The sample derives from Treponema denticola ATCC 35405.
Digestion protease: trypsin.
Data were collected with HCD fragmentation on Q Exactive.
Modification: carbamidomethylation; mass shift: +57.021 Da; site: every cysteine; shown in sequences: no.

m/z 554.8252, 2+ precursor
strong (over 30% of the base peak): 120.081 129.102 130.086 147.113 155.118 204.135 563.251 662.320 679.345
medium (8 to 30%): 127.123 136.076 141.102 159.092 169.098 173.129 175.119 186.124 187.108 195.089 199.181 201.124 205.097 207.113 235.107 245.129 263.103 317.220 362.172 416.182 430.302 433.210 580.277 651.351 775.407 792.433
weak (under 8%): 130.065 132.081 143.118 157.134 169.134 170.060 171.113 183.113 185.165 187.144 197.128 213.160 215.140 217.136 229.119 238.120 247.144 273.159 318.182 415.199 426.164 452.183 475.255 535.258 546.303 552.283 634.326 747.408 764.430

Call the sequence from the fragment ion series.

Precursor m/z 554.8252 at 2+ works out to 1107.636 Da neutral mass.

y ladder, read from the C-terminal end, beginning with water plus a proton (19.018):
y1 147.113: +128.095 = K
y2 204.135: +57.022 = G
y3 317.220: +113.085 = L/I
y4 430.302: +113.082 = L/I
Taking the last y ion from MH+ leaves 678.34 = an unassigned stretch

b ions, from the N-terminus, starting at a proton (1.007):
b1 155.118: +154.111 = K with the terminal +26.02
b2 318.182: +163.064 = Y
b3 433.210: +115.028 = D
b4 580.277: +147.067 = F
b5 679.345: +99.068 = V
b6 792.433: +113.088 = L/I
Last b ion to MH+ minus water: 298.20 = an unassigned stretch

The matching peptide is [Delta:H(2)C(2)]-KYDFVLLGK; 1107.633 Da is its calculated mass. Note that the steps do not separate L from I.

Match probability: 90%
Interpreted peaks:
y1: 147.113
y2: 204.135
y3: 317.220
y4: 430.302
b1: 155.118
b2: 318.182
b3: 433.210
b4: 580.277
b5: 679.345
b6: 792.433
y1-H2O: 129.102
y1-NH3: 130.086
y2-H2O: 186.124
y2-NH3: 187.108
b3-H2O: 415.199
b3-NH3: 416.182
b4-NH3: 563.251
b5-NH3: 662.320
b6-NH3: 775.407
a1: 127.123
a4: 552.283
a5: 651.351
internal-LG-CO: 143.118
internal-LG: 171.113
internal-VL-CO: 185.165
internal-VL: 213.160
internal-DF-CO: 235.107
internal-FV: 247.144
internal-DF: 263.103
internal-DFV: 362.172
internal-YDF: 426.164
internal-DFVL: 475.255
imm(F): 120.081
imm(Y): 136.076